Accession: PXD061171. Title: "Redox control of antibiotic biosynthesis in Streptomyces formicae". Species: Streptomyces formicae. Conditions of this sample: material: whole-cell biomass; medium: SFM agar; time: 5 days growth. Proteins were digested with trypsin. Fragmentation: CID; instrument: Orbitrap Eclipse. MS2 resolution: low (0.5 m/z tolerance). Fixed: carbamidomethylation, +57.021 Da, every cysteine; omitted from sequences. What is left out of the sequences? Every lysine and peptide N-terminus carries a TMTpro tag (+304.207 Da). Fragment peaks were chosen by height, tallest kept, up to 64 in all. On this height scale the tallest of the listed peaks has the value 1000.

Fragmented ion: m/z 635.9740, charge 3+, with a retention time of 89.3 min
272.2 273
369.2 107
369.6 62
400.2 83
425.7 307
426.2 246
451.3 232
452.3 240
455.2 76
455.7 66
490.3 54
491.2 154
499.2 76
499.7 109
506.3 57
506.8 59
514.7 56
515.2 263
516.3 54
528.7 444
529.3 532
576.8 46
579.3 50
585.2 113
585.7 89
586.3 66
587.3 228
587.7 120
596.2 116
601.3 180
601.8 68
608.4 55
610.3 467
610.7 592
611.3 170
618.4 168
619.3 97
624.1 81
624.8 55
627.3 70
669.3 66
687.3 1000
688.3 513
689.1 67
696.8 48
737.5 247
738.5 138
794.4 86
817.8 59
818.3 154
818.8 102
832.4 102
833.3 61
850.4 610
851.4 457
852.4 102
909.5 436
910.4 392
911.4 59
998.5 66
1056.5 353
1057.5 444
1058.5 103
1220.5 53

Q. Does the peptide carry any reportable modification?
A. No, there is none to report.

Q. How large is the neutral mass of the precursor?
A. The expression (m/z − 1.00728) × 3 evaluates to 1904.900 Da.

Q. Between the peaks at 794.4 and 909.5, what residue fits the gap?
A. A difference of 115.1 is observed; it matches aspartate (D), residue mass 115.0.

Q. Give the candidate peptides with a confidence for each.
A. WFVGDFYDGDQPR
Estimated confidence: 0.99

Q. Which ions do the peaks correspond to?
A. 272.2: y2, 400.2: y3, 425.7: y7^2, 490.3: y8-18^2, 491.2: b1, 499.7: y8^2, 515.2: y4, 516.3: y4+i, 528.7: b6^2, 585.2: y10^2, 601.3: b7-18^2, 610.7: b7^2, 669.3: y6-18, 687.3: y6, 688.3: y6+i, 737.5: b3, 738.5: b3+i, 794.4: b4, 818.3: b11^2, 832.4: y7-18, 850.4: y7, 909.5: b5, 1056.5: b6

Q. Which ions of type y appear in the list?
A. y2, y3, y4, y6, y7, y8 and y10.

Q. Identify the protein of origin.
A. ThuA domain-containing protein (J4032_14325, A0ABY3WPY3), residues 736 to 748 (not unique: other genes encoding it, 1).

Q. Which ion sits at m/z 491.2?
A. m/z 491.2 is assigned as b1, that is, the first residue (W), charge 1+.

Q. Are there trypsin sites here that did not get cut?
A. No missed sites.